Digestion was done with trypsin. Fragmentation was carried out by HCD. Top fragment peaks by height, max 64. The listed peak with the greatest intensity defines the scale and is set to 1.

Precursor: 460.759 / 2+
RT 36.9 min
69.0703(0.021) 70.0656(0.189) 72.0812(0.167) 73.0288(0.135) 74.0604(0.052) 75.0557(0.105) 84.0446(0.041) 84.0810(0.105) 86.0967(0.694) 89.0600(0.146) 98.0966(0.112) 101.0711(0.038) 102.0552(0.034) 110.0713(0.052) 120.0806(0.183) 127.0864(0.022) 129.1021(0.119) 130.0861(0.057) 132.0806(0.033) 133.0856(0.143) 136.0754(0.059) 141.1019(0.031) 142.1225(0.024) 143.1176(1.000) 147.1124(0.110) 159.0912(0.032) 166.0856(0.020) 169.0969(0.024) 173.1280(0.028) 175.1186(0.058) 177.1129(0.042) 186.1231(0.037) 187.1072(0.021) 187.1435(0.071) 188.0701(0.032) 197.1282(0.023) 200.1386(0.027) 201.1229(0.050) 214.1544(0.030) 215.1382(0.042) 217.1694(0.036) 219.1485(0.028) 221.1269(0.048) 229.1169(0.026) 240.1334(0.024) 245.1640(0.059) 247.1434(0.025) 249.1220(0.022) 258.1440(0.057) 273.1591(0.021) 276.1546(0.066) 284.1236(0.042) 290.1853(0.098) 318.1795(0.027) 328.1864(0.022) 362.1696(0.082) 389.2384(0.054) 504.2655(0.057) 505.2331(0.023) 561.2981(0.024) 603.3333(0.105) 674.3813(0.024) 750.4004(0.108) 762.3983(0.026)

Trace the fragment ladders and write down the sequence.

Precursor m/z = 460.759, charge = 2+, neutral mass = 919.503 Da.

The y series is read from the C-terminus and starts from water plus a proton (19.018):
y1 147.1124: +128.0946 = K
y2 276.1546: +129.0422 = E
y3 389.2384: +113.0838 = L/I
y4 504.2655: +115.0271 = D
y5 603.3333: +99.0678 = V
y6 750.4004: +147.0671 = F
Subtracting the last y ion from MH+: 170.11 = L/I with the terminal +57.02

matched_peptide = [Carbamidomethyl]-IFVDIEK; calculated_mass = 919.501 Da. The steps do not tell L from I, so the letters chosen there are not shown by the ladders.

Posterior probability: 90%
What each peak is: 147.1124 is y1; 276.1546 is y2; 389.2384 is y3; 504.2655 is y4; 603.3333 is y5; 750.4004 is y6; 318.1795 is b2; 129.1021 is y1-H2O; 130.0861 is y1-NH3; 258.1440 is y2-H2O; 143.1176 is a1; 290.1853 is a2; 201.1229 is internal DI-CO; 219.1485 is internal FV-CO; 229.1169 is internal DI; 247.1434 is internal FV; 328.1864 is internal VDI; 362.1696 is internal FVD; 72.0812 is Imm-V; 84.0446 is Imm-E-H2O; 84.0810 is Imm-K-NH3; 86.0967 is Imm-L/I; 102.0552 is Imm-E; 120.0806 is Imm-F